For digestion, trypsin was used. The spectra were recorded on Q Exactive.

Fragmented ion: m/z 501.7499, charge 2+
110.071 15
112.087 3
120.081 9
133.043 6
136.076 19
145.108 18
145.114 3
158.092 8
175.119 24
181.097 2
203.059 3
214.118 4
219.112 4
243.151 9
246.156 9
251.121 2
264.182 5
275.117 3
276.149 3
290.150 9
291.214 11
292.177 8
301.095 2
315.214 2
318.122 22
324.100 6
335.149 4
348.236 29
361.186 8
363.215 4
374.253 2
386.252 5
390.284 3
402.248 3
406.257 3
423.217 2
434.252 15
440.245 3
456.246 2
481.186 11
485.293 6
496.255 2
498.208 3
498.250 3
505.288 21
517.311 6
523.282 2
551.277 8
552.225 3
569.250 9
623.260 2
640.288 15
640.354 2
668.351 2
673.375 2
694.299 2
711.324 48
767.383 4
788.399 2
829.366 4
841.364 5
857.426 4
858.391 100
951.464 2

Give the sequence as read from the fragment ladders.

Precursor: m/z 501.7499; charge: 2+; neutral mass: 1001.485 Da.

With water plus a proton (19.018) as the starting point, the y ladder from the C-terminus reads:
y1 175.119: +156.101 = R
y2 335.149: +160.030 = C(+57.02)
y3 498.208: +163.059 = Y
y4 569.250: +71.042 = A
y5 640.288: +71.038 = A
y6 711.324: +71.036 = A
The last y ion falls 291.17 short of MH+, which corresponds to F with the terminal +144.10

Take a proton (1.007) as the start and read the b series from the N-terminus:
b1 292.177: +291.170 = F with the terminal +144.10
b2 363.215: +71.038 = A
b3 434.252: +71.037 = A
b4 505.288: +71.036 = A
b5 668.351: +163.063 = Y
Delta (MH+ - H2O - last b): 316.13 = possibly C(+57.02) + R

(+144.10)-FAAAYC(+57.02)R, calculated mass 1001.487 Da, is the peptide that was matched.

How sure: 0.99
Annotation:
- 175.119: y1 +R
- 335.149: y2 +C(+57.02)
- 498.208: y3 +Y
- 569.250: y4 +A
- 640.288: y5 +A
- 711.324: y6 +A
- 292.177: b1 +(+144.10)-F
- 363.215: b2 +A
- 434.252: b3 +A
- 505.288: b4 +A
- 668.351: b5 +Y
- 158.092: y1-NH3
- 318.122: y2-NH3
- 481.186: y3-NH3
- 552.225: y4-NH3
- 623.260: y5-NH3
- 694.299: y6-NH3
- 264.182: a1
- 406.257: a3
- 640.354: a5
- 214.118: internal-AAA
- 324.100: internal-YC(+57.02)
- 112.087: R-NH3 immonium
- 120.081: F immonium
- 133.043: C(cam) immonium
- 136.076: Y immonium
- 145.108: intact tag